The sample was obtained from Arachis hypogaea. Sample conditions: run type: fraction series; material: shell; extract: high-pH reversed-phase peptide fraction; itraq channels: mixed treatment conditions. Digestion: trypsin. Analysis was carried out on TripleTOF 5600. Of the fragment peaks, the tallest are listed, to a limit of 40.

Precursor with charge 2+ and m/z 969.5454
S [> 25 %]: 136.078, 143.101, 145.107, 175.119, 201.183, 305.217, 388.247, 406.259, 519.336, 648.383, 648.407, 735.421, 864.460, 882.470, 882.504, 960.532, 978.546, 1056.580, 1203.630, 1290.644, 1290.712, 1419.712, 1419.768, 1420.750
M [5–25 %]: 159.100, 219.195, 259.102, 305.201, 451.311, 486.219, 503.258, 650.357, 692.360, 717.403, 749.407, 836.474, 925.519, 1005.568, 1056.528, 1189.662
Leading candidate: (itraq8)-TIESFPPIVFAGEAR - secure
Formula: C83[13C]7H140N21[15N]O25 | Measured neutral mass: 1937.076 Da | Residues the ladder does not order: P6-I8, V9-F10, A11-A14
Peak assignments: 175.119 (y_1), 406.259 (b_1), 503.258 (y_5), 519.336 (b_2), 648.383 (b_3), 717.403 (b_4-H2O), 735.421 (b_4), 749.407 (y_7), 864.460 (b_5-H2O), 882.504 (b_5), 960.532 (parent-H2O^2), 1056.580 (y_10), 1189.662 (b_8), 1203.630 (y_11), 1419.712 (y_13)